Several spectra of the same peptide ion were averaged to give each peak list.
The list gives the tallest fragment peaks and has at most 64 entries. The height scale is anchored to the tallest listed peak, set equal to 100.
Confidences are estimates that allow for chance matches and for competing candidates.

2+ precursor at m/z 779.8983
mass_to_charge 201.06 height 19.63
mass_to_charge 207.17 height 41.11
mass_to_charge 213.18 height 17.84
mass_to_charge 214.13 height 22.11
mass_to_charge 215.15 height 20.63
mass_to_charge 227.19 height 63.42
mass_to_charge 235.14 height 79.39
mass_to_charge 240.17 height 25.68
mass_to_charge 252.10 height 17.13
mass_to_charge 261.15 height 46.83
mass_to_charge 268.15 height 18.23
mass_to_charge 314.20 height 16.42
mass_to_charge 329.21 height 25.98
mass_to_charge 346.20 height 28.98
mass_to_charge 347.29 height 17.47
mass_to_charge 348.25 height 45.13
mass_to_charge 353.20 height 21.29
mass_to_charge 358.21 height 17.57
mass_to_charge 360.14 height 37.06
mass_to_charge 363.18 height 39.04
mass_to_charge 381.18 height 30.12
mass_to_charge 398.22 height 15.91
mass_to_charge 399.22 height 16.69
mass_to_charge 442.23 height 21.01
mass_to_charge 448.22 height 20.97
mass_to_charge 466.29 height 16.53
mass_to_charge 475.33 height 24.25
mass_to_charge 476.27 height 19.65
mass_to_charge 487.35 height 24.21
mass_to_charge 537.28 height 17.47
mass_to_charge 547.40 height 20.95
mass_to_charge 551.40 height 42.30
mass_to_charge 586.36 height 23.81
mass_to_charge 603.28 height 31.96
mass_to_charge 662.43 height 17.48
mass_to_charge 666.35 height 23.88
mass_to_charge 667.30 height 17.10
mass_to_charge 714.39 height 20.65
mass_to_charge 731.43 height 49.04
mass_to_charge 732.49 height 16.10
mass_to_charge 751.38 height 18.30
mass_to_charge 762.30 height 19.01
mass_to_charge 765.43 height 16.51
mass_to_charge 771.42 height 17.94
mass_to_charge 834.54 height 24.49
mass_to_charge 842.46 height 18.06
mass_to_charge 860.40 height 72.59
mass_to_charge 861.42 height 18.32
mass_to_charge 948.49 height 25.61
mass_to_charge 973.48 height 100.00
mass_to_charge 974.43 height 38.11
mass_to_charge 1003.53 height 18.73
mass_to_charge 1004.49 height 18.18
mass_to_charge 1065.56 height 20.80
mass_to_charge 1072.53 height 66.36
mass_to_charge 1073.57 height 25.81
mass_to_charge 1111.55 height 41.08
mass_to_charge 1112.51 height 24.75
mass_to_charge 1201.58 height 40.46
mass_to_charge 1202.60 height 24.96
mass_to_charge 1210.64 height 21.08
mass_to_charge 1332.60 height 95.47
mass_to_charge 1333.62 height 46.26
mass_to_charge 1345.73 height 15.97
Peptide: IIMEVLEQQEGNR - 0.99
Modified residues: none
From protein: Regulatory protein AtoC (atoC, Q06065)
Location: 421-433
Fragment assignments:
346.20 y3
475.33 y4
603.28 y5
731.43 y6
860.40 y7
973.48 y8
1072.53 y9
1201.58 y10
1332.60 y11
227.19 b2
358.21 b3
586.36 b5
329.21 y3-NH3
487.35 b4 or y8²⁺
714.39 y12-H2O²⁺ or y6-NH3
732.49 y6 M+1
861.42 y7 M+1
974.43 y8 M+1
1073.57 y9 M+1
1202.60 y10 M+1
1333.62 y11 M+1

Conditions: In terms of species, the sample is from Escherichia coli. Fragmentation: HCD. Fragments were measured at unit resolution, so match them within 0.5 m/z.